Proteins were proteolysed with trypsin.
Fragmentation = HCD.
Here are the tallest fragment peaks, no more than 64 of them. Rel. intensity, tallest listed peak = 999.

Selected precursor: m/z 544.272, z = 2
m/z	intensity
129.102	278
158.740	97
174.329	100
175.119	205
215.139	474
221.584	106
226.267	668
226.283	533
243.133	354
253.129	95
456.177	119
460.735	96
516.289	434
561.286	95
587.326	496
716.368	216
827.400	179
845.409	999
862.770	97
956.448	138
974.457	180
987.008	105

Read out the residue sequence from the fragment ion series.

From precursor m/z 544.272 and charge 2+, the neutral mass comes to 1086.529 Da.

Stepping through the y ions from the C-terminus, beginning from water plus a proton (19.018):
y1 175.119: +156.101 = R
y 516.289: +341.170 = a gap of unknown composition
y 587.326: +71.037 = A
y 716.368: +129.042 = E
y 845.409: +129.041 = E
y 974.457: +129.048 = E
From the final y ion to the full peptide (MH+): 113.08 = L/I

Putting the steps together: LEEEA{341.170}R. This is not a full sequence. L stands for leucine or isoleucine, which have the same mass.

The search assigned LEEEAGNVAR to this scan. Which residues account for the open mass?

341.170: GNVA, 341.170 by calculation
Calculated mass 1086.531 Da; observed 1086.529 Da.

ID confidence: 0.99
Annotated peaks: 175.119 = y(1)+ | 516.289 = y(5)+ | 587.326 = y(6)+ | 716.368 = y(7)+ | 845.409 = y(8)+ | 974.457 = y(9)+ | 243.133 = b(2)+ | 827.400 = y(8)-H2O+ | 956.448 = y(9)-H2O+ | 215.139 = a(2)+